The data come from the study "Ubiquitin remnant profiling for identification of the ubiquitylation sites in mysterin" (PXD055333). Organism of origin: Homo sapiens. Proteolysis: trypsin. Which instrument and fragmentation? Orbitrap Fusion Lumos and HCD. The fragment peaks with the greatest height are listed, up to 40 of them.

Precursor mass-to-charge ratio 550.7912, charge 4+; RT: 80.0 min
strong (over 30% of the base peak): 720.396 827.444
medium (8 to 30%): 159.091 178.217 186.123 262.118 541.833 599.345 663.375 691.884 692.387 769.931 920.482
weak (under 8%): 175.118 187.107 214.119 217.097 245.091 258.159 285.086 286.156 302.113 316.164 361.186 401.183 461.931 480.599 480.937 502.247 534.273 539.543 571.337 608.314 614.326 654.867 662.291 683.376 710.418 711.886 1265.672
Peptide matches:
1) FNVWDVGGQDK(gg)IRPLWR, confident, 99%
Modifications: a diglycine remnant of ubiquitin on K11
Molecular formula: C101H150N30O26
Mass error: +0.9 ppm
Share of listed intensity explained: 83%
Cleavages seen: 12 of 16
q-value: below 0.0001
Neutral mass: 2199.136 Da
Residues the ladder does not order: F1-N2, K11-R13, P14-L15
Assignments: {"y1": 175.118, "y4": 571.337, "y7^2": 541.833, "y8^2": 599.345, "y9^2": 663.375, "y10^2": 691.884, "y11^2": 720.396, "y11^3": 480.599, "y12^2": 769.931, "y13^2": 827.444, "b2": 262.118, "b3": 361.186, "b5": 662.291, "b15^2": 920.482, "y9-NH3^2": 654.867, "y10-NH3^2": 683.376, "y11-NH3^2": 711.886, "b2-NH3": 245.091, "internal-NV-CO": 186.123, "internal-NV": 214.119, "internal-VW-CO": 258.159, "internal-VW": 286.156, "internal-WD": 302.113, "internal-VWD": 401.183, "imm(W)": 159.091, "y11^3 M+1": 480.937, "y10^2 M+1": 692.387}